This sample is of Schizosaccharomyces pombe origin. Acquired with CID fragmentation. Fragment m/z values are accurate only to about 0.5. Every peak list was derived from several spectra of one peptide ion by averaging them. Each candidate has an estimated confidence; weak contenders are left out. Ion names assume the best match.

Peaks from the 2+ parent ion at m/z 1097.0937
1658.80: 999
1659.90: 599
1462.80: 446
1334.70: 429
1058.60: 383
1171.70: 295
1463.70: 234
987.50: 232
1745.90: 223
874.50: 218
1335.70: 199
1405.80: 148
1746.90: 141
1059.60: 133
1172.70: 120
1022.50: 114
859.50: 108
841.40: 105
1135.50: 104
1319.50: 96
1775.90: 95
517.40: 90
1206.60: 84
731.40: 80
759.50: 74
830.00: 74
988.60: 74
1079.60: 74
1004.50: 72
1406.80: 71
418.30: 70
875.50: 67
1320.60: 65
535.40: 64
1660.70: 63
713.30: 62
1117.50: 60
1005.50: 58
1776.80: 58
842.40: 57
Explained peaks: 418.30 y4 | 517.40 y5 | 759.50 y7 | 874.50 y8 | 987.50 y9 | 1058.60 y10 | 1171.70 y11 | 1334.70 y12 | 1405.80 y13 | 1462.80 y14 | 830.00 y16^2 | 1745.90 y17 | 535.40 b5 | 731.40 b7 | 859.50 b9 | 1022.50 b10 | 1135.50 b11 | 1206.60 b12 | 1775.90 b17 | 713.30 b7-18 | 841.40 b9-18 | 1004.50 b10-18 | 1117.50 b11-18 | 1658.80 y16 or b16-18 | 875.50 y8 iso1 | 988.60 y9 iso1 | 1059.60 y10 iso1 | 1172.70 y11 iso1 | 1335.70 y12 iso1 | 1463.70 y14 iso1 | 1746.90 y17 iso1 | 1776.80 b17 iso1
Best hit: VGQYSPVGAYLAIDEIVSIAK 0.99
PTMs: none; Chemical formula: C101H161N23O31; Monoisotopic mass: 2192.1729 Da; Explained intensity: 84%; Cleavages seen: 12 of 20; From protein: Pyruvate carboxylase (pyr1, Q9UUE1); Position in protein: 85-105; Order not shown by the fragments: V1-Y4, P6-V7, E15-I16, S18-K21